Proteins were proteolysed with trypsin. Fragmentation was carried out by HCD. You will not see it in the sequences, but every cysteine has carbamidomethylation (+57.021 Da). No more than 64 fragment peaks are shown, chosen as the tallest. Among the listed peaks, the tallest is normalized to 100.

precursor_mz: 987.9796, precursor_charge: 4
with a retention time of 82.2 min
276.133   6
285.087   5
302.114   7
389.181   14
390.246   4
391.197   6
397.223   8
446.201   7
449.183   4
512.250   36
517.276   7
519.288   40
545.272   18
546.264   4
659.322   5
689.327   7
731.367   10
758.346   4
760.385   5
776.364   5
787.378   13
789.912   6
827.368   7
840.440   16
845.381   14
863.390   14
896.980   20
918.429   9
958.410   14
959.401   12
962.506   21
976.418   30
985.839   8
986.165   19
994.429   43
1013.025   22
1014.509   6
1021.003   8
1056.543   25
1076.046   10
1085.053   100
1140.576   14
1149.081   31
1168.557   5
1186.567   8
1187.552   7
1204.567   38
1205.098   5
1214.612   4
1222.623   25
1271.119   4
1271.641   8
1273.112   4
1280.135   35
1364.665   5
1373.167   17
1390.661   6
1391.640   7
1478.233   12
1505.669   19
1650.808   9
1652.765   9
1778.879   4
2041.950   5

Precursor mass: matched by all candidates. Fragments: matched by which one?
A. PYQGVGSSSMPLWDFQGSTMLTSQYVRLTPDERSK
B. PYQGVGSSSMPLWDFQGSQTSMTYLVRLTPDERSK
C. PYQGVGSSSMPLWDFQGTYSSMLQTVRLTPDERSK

A fits best. Ion types: b and y; matched: 27 for A, 24 for B and 23 for C.

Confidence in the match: 99%
Fragment assignments: 1085.053 (y19^2) | 994.429 (b10) | 519.288 (y4) | 1204.567 (b12) | 512.250 (internal PLWD) | 1280.135 (y22^2) | 1149.081 (y20^2) | 976.418 (b10-18) | 1056.543 (y18^2) | 1222.623 (y21^2) | 1013.025 (y17^2) | 962.506 (y16^2) | 896.980 (y15^2) | 986.165 (y25^3 13C) | 1505.669 (b14) | 545.272 (b5) | 1373.167 (y23^2) | 840.440 (y14^2) | 389.181 (b3) | 845.381 (b9-18) | 863.390 (b9) | 1140.576 (y20-17^2) | 787.378 (internal PLWDFQ) | 1478.233 (y25^2) | 731.367 (y6) | 1076.046 (y19-18^2) | 985.839 (y25^3) | 397.223 (internal PLW) | 1186.567 (b12-18) | 689.327 (b7) | 446.201 (b4) | 302.114 (internal WD) | 1187.552 (b12-17) | 517.276 (a5) | 1390.661 (b13) | 276.133 (internal FQ) | 789.912 (y13^2) | 391.197 (internal QYV) | 659.322 (internal PLWDF) | 1364.665 (y23-17^2) | 776.364 (b8) | 1168.557 (y31^3) | 390.246 (y3) | 449.183 (internal WDF) | 758.346 (b8-18) | 1271.119 (y22-18^2)